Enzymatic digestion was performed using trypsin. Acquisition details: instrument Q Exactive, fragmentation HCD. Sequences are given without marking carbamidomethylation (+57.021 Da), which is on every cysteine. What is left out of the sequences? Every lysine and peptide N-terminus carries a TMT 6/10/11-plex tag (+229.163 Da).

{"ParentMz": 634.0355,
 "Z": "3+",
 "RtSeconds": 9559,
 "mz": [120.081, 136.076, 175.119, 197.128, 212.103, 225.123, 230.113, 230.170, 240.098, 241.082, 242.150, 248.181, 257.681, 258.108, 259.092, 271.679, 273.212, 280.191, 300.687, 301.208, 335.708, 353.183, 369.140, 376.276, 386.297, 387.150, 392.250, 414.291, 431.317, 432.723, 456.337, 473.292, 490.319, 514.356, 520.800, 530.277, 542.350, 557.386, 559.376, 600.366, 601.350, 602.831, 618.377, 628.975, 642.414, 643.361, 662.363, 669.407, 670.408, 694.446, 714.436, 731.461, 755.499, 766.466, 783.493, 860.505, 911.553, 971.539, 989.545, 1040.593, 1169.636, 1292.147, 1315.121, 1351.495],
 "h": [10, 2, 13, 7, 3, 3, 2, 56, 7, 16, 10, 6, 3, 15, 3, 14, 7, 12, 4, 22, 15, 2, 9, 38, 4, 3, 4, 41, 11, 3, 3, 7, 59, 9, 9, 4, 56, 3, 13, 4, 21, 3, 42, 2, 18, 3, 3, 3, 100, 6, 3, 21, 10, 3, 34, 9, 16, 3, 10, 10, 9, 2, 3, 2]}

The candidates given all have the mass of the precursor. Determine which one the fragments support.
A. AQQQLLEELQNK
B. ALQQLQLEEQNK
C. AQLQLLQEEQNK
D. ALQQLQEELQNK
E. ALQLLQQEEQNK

Option D.

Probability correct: 99%
Annotated peaks:
376.28	y1
490.32	y2
618.38	y3
731.46	y4
860.51	y5
989.55	y6
301.21	b1
414.29	b2
542.35	b3
670.41	b4
783.49	b5
911.55	b6
1040.59	b7
1169.64	b8
473.29	y2-NH3
600.37	y3-H2O
601.35	y3-NH3
714.44	y4-NH3
971.54	y6-H2O
766.47	b5-NH3
273.21	a1
386.30	a2
514.36	a3
642.41	a4
755.50	a5
230.11	QE-CO internal
240.10	QE-H2O internal
241.08	EE-H2O internal
242.15	LQ internal
258.11	QE internal
259.09	EE internal
369.14	QEE-H2O internal
387.15	QEE internal
230.17	intact tag